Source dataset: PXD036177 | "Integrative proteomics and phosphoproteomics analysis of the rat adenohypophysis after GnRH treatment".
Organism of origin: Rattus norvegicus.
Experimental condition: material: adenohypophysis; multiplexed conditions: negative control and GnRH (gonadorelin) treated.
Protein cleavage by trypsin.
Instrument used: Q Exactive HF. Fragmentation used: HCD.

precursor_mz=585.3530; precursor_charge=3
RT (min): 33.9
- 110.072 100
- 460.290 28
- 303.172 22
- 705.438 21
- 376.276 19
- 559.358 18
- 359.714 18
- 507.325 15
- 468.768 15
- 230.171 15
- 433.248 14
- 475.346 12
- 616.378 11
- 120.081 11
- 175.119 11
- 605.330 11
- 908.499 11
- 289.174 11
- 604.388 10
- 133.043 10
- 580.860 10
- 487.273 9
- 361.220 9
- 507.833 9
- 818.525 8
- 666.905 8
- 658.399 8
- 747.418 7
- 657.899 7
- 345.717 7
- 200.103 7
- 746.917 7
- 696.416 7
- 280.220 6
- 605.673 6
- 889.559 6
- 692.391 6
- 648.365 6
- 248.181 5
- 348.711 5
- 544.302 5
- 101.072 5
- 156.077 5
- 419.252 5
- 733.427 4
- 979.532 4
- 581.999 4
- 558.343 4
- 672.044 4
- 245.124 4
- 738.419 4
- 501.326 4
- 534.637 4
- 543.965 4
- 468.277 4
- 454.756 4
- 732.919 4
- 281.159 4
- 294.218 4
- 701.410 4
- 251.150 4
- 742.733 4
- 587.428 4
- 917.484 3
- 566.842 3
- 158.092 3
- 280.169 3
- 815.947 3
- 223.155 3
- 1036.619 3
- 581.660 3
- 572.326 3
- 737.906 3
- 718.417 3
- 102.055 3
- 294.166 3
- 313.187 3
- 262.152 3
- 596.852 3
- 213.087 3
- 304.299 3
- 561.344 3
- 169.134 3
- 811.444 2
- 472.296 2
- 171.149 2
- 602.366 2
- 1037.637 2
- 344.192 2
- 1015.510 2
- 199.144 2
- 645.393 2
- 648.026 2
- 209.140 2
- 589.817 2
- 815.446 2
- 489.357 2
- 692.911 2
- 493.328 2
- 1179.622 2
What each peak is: 376.276 -> y1+, 475.346 -> y2+, 604.388 -> y3+, 705.438 -> y4+, 818.525 -> y5+, 889.559 -> y6+, 1036.619 -> y7+, 468.277 -> b2+, 303.172 -> b3++, 718.417 -> b4+, 359.714 -> b4++, 433.248 -> b5++, 468.768 -> b6++, 566.842 -> y8-NH3++, 294.166 -> b3-H2O++, 102.055 -> imm E, 110.072 -> imm H, 120.081 -> imm F, 230.171 -> intact tag
First choice: (tmt)-HTHLFALTEVK(tmt), probability 99%
Chemical formula: C76[13C]8H134N18[15N]2O20; Matched intensity: 41%; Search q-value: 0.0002; Neutral mass: 1753.037 Da